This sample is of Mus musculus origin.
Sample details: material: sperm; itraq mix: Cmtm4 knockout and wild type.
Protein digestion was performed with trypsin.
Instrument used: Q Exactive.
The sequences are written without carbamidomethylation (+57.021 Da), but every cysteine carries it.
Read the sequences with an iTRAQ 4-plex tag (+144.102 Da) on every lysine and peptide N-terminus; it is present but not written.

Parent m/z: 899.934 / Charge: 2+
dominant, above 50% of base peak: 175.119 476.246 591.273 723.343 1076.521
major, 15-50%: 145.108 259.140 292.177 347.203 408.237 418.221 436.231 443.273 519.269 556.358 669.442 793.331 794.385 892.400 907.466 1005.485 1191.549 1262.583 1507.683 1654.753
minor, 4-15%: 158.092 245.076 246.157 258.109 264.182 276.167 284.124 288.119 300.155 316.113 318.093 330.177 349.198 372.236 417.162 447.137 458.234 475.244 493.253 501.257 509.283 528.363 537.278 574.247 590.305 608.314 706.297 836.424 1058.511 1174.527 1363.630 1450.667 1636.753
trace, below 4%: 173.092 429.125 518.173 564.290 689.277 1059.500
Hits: {"FGSTADALVSDDEATR": "99%"}
PTMs: only the fixed ones | Elemental formula: C72[13C]3H119N20[15N]O30 | Intensity explained: 84% | Cleavages seen: 15 of 15 | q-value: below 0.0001 | Organism: Mus musculus
Peak identities: 175.12 y1, 276.17 y2, 347.20 y3, 476.25 y4, 591.27 y5, 706.30 y6, 793.33 y7, 892.40 y8, 1005.49 y9, 1076.52 y10, 1191.55 y11, 1262.58 y12, 1363.63 y13, 1450.67 y14, 1507.68 y15, 292.18 b1, 349.20 b2, 436.23 b3, 537.28 b4, 608.31 b5, 723.34 b6, 794.39 b7, 907.47 b8, 158.09 y1-NH3, 259.14 y2-NH3, 330.18 y3-NH3, 458.23 y4-H2O, 574.25 y5-NH3, 689.28 y6-NH3, 1058.51 y10-H2O, 1059.50 y10-NH3, 1174.53 y11-NH3, 418.22 b3-H2O, 519.27 b4-H2O, 590.31 b5-H2O, 264.18 a1, 408.24 a3, 509.28 a4, 173.09 internal TA, 245.08 internal DE, 258.11 internal ADA, 288.12 internal TAD, 300.16 internal DAL, 316.11 internal DEA, 318.09 internal SDD, 417.16 internal VSDD, 447.14 internal SDDE, 145.11 whole tag